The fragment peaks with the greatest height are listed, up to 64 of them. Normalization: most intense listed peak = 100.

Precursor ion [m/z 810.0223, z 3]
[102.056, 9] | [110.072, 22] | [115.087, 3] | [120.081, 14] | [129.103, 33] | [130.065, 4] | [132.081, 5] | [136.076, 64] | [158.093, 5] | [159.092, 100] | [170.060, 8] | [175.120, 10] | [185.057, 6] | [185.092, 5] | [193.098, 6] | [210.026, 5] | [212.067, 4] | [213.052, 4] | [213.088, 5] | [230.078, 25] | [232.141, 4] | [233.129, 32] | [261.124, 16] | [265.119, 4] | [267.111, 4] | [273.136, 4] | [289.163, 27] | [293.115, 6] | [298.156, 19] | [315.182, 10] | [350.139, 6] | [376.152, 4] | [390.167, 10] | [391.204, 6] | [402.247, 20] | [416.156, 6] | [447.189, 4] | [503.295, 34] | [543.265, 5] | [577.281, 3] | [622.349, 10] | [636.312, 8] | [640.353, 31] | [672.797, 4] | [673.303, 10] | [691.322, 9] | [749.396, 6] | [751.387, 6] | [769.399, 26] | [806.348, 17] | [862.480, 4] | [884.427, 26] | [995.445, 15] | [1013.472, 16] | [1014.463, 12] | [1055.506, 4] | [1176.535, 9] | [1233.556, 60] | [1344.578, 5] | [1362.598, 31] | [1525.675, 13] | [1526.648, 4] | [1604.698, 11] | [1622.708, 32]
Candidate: DNWKFDPYEGYEDEHTIGGR
Confidence: 0.99
Close rivals: none close
Error: +1.9 ppm
Share of listed intensity explained: 81%
Backbone bonds with an ion: 17 of 19
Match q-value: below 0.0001
Protein: Putative peptidase (ygeY, A0A0B7GUD4)
Neutral mass: 2427.045 Da
Order not shown by the fragments: D1-N2, K4-F5
Annotated peaks:
159.09 immonium W
136.08 immonium Y
1233.56 y11
503.30 y5
1622.71 y14
233.13 int PY-28
1362.60 y12
640.35 y6
289.16 y3
769.40 y7
884.43 y8
230.08 b2
110.07 immonium H
402.25 y4
806.35 b6
1013.47 y9
261.12 int PY
120.08 immonium F
1525.68 y13
1604.70 y14-18
175.12 y1
390.17 int PYE
315.18 int WK
622.35 y6-18
102.06 immonium E
691.32 b5
1176.54 y10
293.12 int YE
416.16 b3
751.39 y7-18
213.09 int DP
185.09 int DP-28
1344.58 y12-18
158.09 y1-17
376.15 int DPY
213.05 b2-17
212.07 b2-18
267.11 int EH
672.80 y12-18^2
447.19 int PYEG
232.14 y2
265.12 int YE-28
577.28 int WKFD

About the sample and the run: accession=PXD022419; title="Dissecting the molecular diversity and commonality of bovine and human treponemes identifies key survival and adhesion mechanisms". The sample: material: cell pellet. Digestion: trypsin. The instrument used was Q Exactive.